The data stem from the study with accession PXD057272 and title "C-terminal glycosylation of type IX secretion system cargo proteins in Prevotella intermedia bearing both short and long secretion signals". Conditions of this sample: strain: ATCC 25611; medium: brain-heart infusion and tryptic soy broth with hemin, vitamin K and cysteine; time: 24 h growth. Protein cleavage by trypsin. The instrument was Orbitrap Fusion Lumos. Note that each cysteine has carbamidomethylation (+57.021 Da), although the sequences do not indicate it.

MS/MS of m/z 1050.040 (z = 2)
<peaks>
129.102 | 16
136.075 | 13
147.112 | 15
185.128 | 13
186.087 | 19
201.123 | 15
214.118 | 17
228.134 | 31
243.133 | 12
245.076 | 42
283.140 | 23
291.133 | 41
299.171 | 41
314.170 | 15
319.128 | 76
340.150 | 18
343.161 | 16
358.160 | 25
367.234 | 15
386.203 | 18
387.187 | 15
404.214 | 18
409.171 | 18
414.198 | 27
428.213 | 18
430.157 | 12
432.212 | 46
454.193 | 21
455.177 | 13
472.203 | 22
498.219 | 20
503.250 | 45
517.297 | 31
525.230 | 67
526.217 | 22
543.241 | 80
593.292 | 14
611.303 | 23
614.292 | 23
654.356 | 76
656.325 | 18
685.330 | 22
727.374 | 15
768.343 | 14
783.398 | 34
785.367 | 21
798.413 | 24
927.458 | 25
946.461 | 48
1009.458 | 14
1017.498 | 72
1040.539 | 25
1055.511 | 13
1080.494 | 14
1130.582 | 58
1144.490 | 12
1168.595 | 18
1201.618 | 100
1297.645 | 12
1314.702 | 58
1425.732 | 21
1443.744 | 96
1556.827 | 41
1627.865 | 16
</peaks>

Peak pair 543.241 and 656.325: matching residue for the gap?
That is a gap of 113.084, so it matches leucine or isoleucine (L/I) (residue mass 113.084).

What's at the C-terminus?
Lysine, K.

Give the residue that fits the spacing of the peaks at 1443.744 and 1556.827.
The gap is 113.083, which matches leucine or isoleucine (L/I), residue mass 113.084.

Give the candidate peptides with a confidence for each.
  EDLNAIEIALAYEHLQEK - 0.99

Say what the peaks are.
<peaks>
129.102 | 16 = y(1)-H2O
136.075 | 13 = imm. Y
147.112 | 15 = y(1)
185.128 | 13 = AI internal
186.087 | 19 = NA internal
201.123 | 15 = ?
214.118 | 17 = ?
228.134 | 31 = LN internal
243.133 | 12 = IE internal
245.076 | 42 = b(2)
283.140 | 23 = ?
291.133 | 41 = ?
299.171 | 41 = LNA internal
314.170 | 15 = AIE internal
319.128 | 76 = ?
340.150 | 18 = b(3)-H2O
343.161 | 16 = DLN internal
358.160 | 25 = b(3)
367.234 | 15 = ?
386.203 | 18 = y(3)-H2O
387.187 | 15 = y(3)-NH3
404.214 | 18 = y(3)
409.171 | 18 = ?
414.198 | 27 = DLNA internal
428.213 | 18 = NAIE internal
430.157 | 12 = ?
432.212 | 46 = ?
454.193 | 21 = b(4)-H2O
455.177 | 13 = b(4)-NH3
472.203 | 22 = b(4)
498.219 | 20 = ?
503.250 | 45 = ?
517.297 | 31 = y(4)
525.230 | 67 = b(5)-H2O
526.217 | 22 = b(5)-NH3
543.241 | 80 = b(5)
593.292 | 14 = ?
611.303 | 23 = ?
614.292 | 23 = ?
654.356 | 76 = y(5)
656.325 | 18 = b(6)
685.330 | 22 = ?
727.374 | 15 = ?
768.343 | 14 = b(7)-NH3
783.398 | 34 = y(6)
785.367 | 21 = b(7)
798.413 | 24 = ?
927.458 | 25 = ?
946.461 | 48 = y(7)
1009.458 | 14 = ?
1017.498 | 72 = y(8)
1040.539 | 25 = ?
1055.511 | 13 = ?
1080.494 | 14 = ?
1130.582 | 58 = y(9)
1144.490 | 12 = ?
1168.595 | 18 = ?
1201.618 | 100 = y(10)
1297.645 | 12 = ?
1314.702 | 58 = y(11)
1425.732 | 21 = y(12)-H2O
1443.744 | 96 = y(12)
1556.827 | 41 = y(13)
1627.865 | 16 = y(14)
</peaks>

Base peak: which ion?
For m/z 1201.618, the assignment is y(10): the last 10 residues (ALAYEHLQEK), charge 1+.

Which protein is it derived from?
Chromosome (Plasmid) partitioning protein ParB (PI172_0561, A0AAD1BGP1), residues 138 to 155 (not unique: other genes encoding it, 5).

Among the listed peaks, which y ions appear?
y1, y3, y4, y5, y6, y7, y8, y9, y10, y11, y12, y13 and y14.

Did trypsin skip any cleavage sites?
The peptide contains none.